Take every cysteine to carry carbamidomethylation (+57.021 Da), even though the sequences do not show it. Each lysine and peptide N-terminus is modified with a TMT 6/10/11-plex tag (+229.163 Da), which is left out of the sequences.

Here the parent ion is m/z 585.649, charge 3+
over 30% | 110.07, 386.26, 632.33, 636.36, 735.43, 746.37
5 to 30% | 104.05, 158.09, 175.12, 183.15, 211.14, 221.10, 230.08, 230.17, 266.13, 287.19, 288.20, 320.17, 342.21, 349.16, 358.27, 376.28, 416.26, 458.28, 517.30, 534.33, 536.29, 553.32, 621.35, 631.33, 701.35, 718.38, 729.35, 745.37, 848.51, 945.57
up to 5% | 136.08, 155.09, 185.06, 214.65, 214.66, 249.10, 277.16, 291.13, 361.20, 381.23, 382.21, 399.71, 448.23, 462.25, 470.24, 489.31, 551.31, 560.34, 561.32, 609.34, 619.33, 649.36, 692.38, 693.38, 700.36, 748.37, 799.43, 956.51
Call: GVMDNPLVM(ox)HQLR (0.99)
Elemental formula: C72[13C]4H128N21[15N]O21S2
Theoretical neutral mass: 1753.9170 Da
Peak annotations:
mz,ion
175.12,y1 +R
288.20,y2 +L
416.26,y3 +Q
553.32,y4 +H
277.16,y4^2
700.36,y5 +M(ox)
799.43,y6 +V
287.19,b1 +G
386.26,b2 +V
517.30,b3 +M
632.33,b4 +D
746.37,b5 +N
956.51,b7 +PL
158.09,y1-NH3
536.29,y4-NH3
636.36,y5-CH4SO
735.43,y6-CH4SO
848.51,y7-CH4SO
945.57,y8-CH4SO
729.35,b5-NH3
358.27,a2
489.31,a3
718.38,a5
183.15,int PL-CO
211.14,int PL
230.08,int DN
266.13,int HQ
104.05,imm M
110.07,imm H
230.17,intact tag

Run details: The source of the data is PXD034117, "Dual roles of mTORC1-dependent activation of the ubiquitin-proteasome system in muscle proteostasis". Sample: Mus musculus. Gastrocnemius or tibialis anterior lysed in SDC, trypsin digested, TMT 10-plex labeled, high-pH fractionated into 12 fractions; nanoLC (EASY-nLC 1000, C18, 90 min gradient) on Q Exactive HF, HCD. The sample: material: skeletal muscle. Protein digestion was performed with trypsin. Recorded on Q Exactive HF.